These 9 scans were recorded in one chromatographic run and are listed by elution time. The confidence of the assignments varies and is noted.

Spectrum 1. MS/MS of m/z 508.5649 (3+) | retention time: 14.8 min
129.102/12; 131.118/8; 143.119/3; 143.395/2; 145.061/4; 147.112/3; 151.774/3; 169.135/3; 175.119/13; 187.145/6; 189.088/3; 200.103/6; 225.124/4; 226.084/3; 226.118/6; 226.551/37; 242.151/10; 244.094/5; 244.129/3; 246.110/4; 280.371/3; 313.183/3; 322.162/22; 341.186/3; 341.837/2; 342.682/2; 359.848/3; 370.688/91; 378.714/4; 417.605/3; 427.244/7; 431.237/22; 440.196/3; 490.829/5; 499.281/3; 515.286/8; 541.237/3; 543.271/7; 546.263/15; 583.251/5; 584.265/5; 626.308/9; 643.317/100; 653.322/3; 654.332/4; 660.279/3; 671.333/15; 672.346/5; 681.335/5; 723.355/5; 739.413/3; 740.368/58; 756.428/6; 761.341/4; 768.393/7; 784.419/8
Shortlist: unidentified

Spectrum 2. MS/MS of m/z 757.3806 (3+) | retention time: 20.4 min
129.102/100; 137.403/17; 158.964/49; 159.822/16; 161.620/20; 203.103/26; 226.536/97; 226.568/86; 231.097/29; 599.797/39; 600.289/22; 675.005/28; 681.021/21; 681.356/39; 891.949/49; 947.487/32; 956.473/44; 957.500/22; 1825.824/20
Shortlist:
#1 TEKEGTIVVDHDDGVRDGVTK (prob. 0.60)
Peak assignments: 599.80 is y11^2+, 891.95 is y17^2+, 956.47 is y18^2+, 231.10 is b2, 129.10 is y1-H2O, 947.49 is y18-H2O^2+, 203.10 is a2

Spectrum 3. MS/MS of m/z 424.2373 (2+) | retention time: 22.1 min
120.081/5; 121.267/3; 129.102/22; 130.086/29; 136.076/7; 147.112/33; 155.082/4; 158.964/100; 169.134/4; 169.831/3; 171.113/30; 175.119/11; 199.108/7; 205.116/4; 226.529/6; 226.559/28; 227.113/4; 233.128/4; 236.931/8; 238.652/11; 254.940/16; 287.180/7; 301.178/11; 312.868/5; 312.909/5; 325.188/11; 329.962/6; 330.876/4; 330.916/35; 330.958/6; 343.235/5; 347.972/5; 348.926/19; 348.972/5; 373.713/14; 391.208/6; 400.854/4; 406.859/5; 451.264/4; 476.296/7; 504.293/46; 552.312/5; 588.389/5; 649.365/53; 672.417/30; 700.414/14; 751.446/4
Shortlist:
#1 TPPTYIR (prob. 0.80)
Peak assignments: 175.12 is y1, 451.26 is y3, 552.31 is y4, 649.37 is y5, 325.19 is y5^2+, 373.71 is y6^2+, 199.11 is b2, 171.11 is a2, 136.08 is Imm-Y

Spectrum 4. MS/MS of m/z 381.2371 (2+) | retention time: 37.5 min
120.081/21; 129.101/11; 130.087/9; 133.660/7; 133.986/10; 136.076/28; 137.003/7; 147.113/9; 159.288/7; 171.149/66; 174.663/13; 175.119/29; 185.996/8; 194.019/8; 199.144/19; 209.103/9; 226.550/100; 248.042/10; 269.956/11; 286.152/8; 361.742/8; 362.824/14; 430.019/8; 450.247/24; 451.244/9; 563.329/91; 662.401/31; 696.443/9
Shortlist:
#1 VVAFVAR (prob. 0.30)
Peak assignments: 175.12 is y1, 563.33 is y5, 662.40 is y6, 199.14 is b2, 171.15 is a2, 120.08 is Imm-F

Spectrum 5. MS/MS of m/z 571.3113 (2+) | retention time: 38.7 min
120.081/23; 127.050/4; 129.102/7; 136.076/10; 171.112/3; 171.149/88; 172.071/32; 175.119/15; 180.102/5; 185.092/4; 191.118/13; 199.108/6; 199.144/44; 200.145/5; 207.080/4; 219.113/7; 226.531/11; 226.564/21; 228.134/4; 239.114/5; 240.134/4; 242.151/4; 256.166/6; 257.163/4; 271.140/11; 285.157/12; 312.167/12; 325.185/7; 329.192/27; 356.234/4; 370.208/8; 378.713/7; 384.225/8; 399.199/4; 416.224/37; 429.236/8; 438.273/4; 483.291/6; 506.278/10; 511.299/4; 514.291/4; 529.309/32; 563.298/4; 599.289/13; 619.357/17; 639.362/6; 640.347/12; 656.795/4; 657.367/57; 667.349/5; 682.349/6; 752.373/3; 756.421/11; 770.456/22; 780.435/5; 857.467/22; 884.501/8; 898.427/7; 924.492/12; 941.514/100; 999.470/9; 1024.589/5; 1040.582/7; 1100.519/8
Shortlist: unassigned
A peptide near this m/z would explain some peaks: VVGNIQLSPGR (2+, m/z 570.33): 175.12 is y1, 199.14 is b2, 256.17 is b3, 329.19 is y3, 370.21 is b4, 416.22 is y4, 483.29 is b5, 529.31 is y5, 657.37 is y6, 770.46 is y7, 884.50 is y8, 941.51 is y9, 1040.58 is y10

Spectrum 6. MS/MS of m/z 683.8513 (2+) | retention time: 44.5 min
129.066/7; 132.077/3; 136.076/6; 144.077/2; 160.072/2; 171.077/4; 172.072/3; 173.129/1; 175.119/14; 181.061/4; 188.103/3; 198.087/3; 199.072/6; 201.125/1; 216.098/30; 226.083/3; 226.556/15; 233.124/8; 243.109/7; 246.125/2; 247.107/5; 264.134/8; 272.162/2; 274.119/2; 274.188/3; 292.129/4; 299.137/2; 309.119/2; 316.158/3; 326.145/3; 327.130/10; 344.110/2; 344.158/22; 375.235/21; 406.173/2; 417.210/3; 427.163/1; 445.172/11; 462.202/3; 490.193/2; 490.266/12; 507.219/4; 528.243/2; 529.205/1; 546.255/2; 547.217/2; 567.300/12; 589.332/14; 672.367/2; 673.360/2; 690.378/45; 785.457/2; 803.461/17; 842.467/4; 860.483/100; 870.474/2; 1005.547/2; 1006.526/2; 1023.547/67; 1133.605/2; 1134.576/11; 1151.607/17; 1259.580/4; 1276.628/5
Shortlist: unknown

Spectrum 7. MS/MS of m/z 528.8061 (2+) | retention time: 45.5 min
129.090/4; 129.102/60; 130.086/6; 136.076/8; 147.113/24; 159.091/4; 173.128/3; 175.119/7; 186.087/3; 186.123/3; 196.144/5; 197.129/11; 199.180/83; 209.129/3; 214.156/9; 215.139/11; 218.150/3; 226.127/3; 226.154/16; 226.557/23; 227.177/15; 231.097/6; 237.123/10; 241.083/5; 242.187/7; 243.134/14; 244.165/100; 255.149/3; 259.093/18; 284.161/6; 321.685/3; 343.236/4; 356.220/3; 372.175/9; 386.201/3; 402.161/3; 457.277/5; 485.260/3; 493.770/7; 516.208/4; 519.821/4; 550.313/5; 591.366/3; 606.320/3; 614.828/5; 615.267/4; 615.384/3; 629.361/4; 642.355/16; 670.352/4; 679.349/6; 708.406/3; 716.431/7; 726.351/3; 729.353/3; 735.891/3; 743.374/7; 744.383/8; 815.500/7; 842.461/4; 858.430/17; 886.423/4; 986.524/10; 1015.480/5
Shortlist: not identified
A peptide near this m/z would explain some peaks: LLEELKNDTANVPK (3+, m/z 528.63): 147.11 is y1, 227.18 is b2, 244.17 is y2, 343.24 is y3, 356.22 is b3, 457.28 is y4, 485.26 is b4, 629.36 is y6, 858.43 is y8, 986.52 is y9

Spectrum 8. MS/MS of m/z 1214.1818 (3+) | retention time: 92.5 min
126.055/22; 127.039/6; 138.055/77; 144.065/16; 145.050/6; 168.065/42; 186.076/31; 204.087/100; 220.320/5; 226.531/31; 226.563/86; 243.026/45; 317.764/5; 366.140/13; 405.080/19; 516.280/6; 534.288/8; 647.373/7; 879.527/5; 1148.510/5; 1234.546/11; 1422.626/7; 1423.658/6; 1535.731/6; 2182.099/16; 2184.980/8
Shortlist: no peptide assigned

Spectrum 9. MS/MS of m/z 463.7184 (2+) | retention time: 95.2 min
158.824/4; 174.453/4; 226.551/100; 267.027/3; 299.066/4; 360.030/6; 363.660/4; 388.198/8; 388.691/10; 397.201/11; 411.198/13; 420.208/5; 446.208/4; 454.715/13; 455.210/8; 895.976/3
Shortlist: no reliable match

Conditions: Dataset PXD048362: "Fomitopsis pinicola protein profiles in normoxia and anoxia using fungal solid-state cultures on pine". The sample is from Fomitopsis pinicola. Protease used: trypsin. MS instrument: Orbitrap Exploris 480.